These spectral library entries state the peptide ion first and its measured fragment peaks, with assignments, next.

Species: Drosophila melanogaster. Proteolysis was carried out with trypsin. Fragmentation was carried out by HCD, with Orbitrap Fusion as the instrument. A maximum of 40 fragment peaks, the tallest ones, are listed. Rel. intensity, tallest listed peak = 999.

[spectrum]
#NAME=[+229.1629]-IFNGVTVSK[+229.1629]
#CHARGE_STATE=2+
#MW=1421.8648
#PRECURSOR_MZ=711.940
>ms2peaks
110.071 = 44 | 120.081 = 40 "immonium F" | 173.149 = 45
176.159 = 63 | 186.153 = 36 | 188.159 = 70
230.169 = 999 "tag ion" | 315.259 = 275 "a1" | 343.254 = 282 "b1"
376.275 = 229 "y1" | 462.328 = 41 "a2" | 463.307 = 226 "y2"
490.322 = 158 "b2" | 530.306 = 69 | 530.809 = 125
562.376 = 117 "y3" | 604.364 = 115 "b3" | 651.873 = 42
652.377 = 49 | 661.386 = 165 "b4" | 663.423 = 265 "y4"
702.935 = 36 "precursor-H2O++" | 703.424 = 98 "precursor-NH3++" | 732.459 = 124 "a5"
760.455 = 148 "b5" | 762.493 = 47 "y5" | 819.513 = 138 "y6"
843.492 = 41 "b6-H2O" | 861.503 = 142 "b6" | 933.556 = 109 "y7"
960.571 = 74 "b7" | 1065.613 = 35 | 1080.623 = 241 "y8"
1193.704 = 59 | 1247.725 = 36 | 1250.738 = 36
1264.744 = 196 | 1265.745 = 250 | 1267.753 = 87
1268.750 = 123
Chance of being right: 0.99

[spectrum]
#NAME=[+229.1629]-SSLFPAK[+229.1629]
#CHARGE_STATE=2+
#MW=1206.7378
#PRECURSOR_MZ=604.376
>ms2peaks
110.071 = 421 | 136.076 = 176 | 173.150 = 66
175.119 = 201 | 176.160 = 57 | 178.756 = 54
188.159 = 102 | 195.514 = 54 | 227.956 = 182
227.966 = 80 | 230.170 = 999 "tag ion" | 230.178 = 86
248.180 = 290 | 273.899 = 52 | 289.207 = 88 "a1"
317.202 = 113 "b1" | 345.198 = 145 | 376.240 = 70 "a2"
376.275 = 409 "y1" | 404.233 = 343 "b2" | 447.313 = 79 "y2"
473.328 = 145 | 489.322 = 253 "a3" | 517.318 = 549 "b3"
544.365 = 833 "y3" | 576.373 = 56 | 587.324 = 197
635.138 = 52 | 635.860 = 81 | 636.392 = 188 "a4"
657.411 = 65 | 657.897 = 54 | 664.387 = 370 "b4"
691.387 = 61 | 691.433 = 229 "y4" | 716.367 = 129
978.583 = 87 | 1049.619 = 223 | 1052.634 = 108
1053.624 = 91
Chance of being right: 0.99

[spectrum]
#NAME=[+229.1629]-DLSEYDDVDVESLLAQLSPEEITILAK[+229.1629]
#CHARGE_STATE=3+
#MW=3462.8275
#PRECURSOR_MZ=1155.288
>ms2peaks
114.831 = 149 | 115.449 = 157 | 124.650 = 166
125.345 = 156 | 136.076 = 284 "immonium Y" | 179.272 = 165
185.092 = 308 "SP internal" | 227.961 = 999 | 230.170 = 243 "tag ion"
257.172 = 179 | 275.356 = 149 | 317.153 = 191
334.675 = 157 | 356.145 = 267 "PEE internal" | 376.276 = 404 "y1"
447.313 = 529 "y2" | 560.396 = 448 "y3" | 615.161 = 151
660.063 = 215 | 673.480 = 204 "y4" | 674.355 = 367 "b4"
685.480 = 170 | 774.531 = 337 "y5" | 837.421 = 492 "b5"
889.755 = 192 | 897.559 = 164 | 946.545 = 167
980.012 = 185 | 1067.474 = 517 "b7" | 1117.563 = 194
1166.538 = 444 "b8" | 1242.751 = 575 "y9" | 1281.568 = 528 "b9"
1329.782 = 255 "y10" | 1380.631 = 188 "b10" | 1578.703 = 275 "b12-H2O"
1644.339 = 215 | 2239.691 = 256 | 2268.993 = 180
3355.031 = 406
Chance of being right: 0.99